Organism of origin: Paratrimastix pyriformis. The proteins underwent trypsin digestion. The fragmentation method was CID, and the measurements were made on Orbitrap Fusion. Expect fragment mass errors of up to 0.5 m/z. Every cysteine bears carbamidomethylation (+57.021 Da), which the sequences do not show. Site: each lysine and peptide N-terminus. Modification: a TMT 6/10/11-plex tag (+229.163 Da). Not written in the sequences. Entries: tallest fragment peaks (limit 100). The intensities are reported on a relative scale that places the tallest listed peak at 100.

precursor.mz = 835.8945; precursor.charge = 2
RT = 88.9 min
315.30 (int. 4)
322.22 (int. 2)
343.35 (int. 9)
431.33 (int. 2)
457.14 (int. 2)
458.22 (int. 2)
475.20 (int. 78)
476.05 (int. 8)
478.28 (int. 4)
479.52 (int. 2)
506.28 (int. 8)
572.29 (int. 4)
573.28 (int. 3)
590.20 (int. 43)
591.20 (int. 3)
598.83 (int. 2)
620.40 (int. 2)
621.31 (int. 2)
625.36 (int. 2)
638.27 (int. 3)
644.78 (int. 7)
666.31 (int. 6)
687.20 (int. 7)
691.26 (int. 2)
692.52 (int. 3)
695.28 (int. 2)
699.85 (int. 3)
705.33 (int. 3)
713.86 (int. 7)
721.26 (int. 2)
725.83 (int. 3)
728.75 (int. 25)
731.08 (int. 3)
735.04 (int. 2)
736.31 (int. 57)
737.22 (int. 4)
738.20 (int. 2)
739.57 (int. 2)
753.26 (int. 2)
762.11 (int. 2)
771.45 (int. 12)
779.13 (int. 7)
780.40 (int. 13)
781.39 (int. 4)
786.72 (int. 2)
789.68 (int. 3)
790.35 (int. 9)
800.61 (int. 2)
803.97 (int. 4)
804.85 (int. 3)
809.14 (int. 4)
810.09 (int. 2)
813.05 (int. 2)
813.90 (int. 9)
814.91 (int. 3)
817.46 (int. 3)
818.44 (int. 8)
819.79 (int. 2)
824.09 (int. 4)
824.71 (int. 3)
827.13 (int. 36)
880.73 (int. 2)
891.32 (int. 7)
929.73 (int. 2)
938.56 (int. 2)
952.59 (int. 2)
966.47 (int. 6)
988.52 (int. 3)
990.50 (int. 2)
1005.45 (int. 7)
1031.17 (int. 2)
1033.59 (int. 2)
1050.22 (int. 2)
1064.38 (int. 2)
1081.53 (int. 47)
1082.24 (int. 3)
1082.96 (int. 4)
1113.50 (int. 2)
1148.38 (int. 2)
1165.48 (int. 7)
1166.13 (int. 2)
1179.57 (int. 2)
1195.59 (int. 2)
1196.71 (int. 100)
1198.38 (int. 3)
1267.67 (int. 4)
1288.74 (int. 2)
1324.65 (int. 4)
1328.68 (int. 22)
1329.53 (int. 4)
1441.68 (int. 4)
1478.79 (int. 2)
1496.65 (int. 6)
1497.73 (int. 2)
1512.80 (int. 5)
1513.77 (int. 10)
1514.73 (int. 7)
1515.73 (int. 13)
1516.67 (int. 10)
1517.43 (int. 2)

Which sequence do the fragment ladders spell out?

The precursor at m/z 835.8945 with charge 2+ has a neutral mass of 1669.774 Da.

y series, C-terminal residue first, counted from water plus a proton (19.018):
y ion 475.20: +456.18 = a gap (could be K(+229.16) + V, in either order)
y ion 590.20: +115.00 = D
y ion 705.33: +115.13 = D
y ion 891.32: +185.99 = W
y ion 1005.45: +114.13 = N
y ion 1165.48: +160.03 = C(+57.02)
y ion 1328.68: +163.20 = Y
What remains between the final y ion and the whole peptide (MH+)? 342.10 = L/I with the terminal +229.16

We read the b series from the N-terminus, starting from a proton (1.007):
b1 343.35: +342.34 = L/I with the terminal +229.16
b2 506.28: +162.93 = Y
b3 666.31: +160.03 = C(+57.02)
b4 780.40: +114.09 = N
b5 966.47: +186.07 = W
b6 1081.53: +115.06 = D
b7 1196.71: +115.18 = D
b8 1267.67: +70.96 = A
b9 1324.65: +56.98 = G
b11 1496.65: +172.00 = a gap (could be A + T, or D + G, in either order)
MH+ less water exceeds the last b ion by 156.12, corresponding to R

So far the sequence reads LYCNWDDAG<gap 172.00>R, with masses in place of the unread parts. Leu and Ile weigh the same, so both are written L.

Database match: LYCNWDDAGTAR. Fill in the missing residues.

Gap 172.00 -> TA (172.085)
Whole peptide: calculated 1669.772 Da, measured 1669.774.

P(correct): 99%
Fragment matches: a1 (315.30), b1 (343.35), y5 (475.20), y5 iso1 (476.05), a2 (478.28), b2 (506.28), y6-H2O (572.29), y6 (590.20), y6 iso1 (591.20), a3 (638.27), b3 (666.31), y7 (705.33), b4 (780.40), b4 iso1 (781.39), precursor-H2O++ (827.13), y8 (891.32), b5 (966.47), y9-NH3 (988.52), y9 (1005.45), b6 (1081.53), y10-NH3 (1148.38), y10 (1165.48), b7-NH3 (1179.57), b7 (1196.71), b8 (1267.67), b9 (1324.65), y11 (1328.68), y11 iso1 (1329.53), b11-H2O (1478.79), b11 (1496.65), b11 iso1 (1497.73)